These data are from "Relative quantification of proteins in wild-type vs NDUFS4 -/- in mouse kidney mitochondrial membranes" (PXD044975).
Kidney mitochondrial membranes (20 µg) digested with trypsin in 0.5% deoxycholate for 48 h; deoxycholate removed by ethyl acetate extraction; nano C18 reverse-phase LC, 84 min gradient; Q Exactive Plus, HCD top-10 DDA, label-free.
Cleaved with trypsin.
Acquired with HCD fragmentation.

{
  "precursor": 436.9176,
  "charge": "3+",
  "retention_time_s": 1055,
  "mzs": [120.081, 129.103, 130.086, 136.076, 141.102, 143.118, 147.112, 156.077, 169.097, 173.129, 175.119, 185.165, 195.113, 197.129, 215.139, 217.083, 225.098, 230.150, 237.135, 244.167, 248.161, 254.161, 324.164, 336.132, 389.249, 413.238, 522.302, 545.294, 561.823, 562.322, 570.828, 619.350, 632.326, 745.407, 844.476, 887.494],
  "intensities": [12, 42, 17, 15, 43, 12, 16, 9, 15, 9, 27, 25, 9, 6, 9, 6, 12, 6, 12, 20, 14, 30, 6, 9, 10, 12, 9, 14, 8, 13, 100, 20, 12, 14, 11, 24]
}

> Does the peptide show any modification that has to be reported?
No reportable modification.

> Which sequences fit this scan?
APPRPTATQLTR
Certainty: 0.99

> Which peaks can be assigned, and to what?
| m/z | ion |
|---|---|
| 175.12 | y(1) +R |
| 389.25 | y(3) +LT |
| 887.49 | y(8) |
| 522.30 | y(9)^2 +R |
| 570.83 | y(10)^2 +P |
| 619.35 | y(11)^2 +P |
| 413.24 | y(11)^3 |
| 169.10 | b(2) +AP |
| 561.82 | y(10)-H2O^2 |
| 562.32 | y(10)-NH3^2 |
| 141.10 | a(2) |
| 195.11 | int. PP |
| 197.13 | int. LT-H2O |
| 215.14 | int. LT |
| 254.16 | int. PR |